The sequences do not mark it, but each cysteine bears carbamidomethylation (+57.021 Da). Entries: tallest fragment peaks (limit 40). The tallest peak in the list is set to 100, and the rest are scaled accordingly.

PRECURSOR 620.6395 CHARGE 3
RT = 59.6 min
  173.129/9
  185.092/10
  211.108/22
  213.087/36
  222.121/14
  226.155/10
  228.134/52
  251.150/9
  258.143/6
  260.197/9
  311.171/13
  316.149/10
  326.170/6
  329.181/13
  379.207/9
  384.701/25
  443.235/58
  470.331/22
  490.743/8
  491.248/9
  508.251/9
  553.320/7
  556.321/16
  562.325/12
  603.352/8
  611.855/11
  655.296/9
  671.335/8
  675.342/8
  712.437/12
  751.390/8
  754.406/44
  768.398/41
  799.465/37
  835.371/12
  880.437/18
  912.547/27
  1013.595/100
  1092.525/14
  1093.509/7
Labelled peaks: 222.121 = y5++; 226.155 = b2+; 326.170 = internal-PDL; 384.701 = y8++; 443.235 = y5+; 490.743 = y10++; 491.248 = y10++ M+1; 556.321 = y6+; 655.296 = internal-PELDAE; 671.335 = y7+; 751.390 = b7+; 768.398 = y8+; 880.437 = b8+; 1092.525 = b10+
Candidates, best first:
1) PKPELDAEPDPDLPGGGR: probable, 90%
Modified residues: none
Chemical formula: C80H126N22O29
Precursor error: -5.1 ppm
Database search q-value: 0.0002
Residues whose order the peaks leave open: P1-K2, P3-A7, P9-D10, P14-R18

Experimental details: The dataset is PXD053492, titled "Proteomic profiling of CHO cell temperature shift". The material is from Cricetulus griseus. Experimental condition: strain: CHO-K1 (monoclonal antibody producing); material: cells; medium: SFM-II; treatment: 37 °C (no shift). Proteolysis was carried out with trypsin. Instrument: Orbitrap Eclipse, HCD.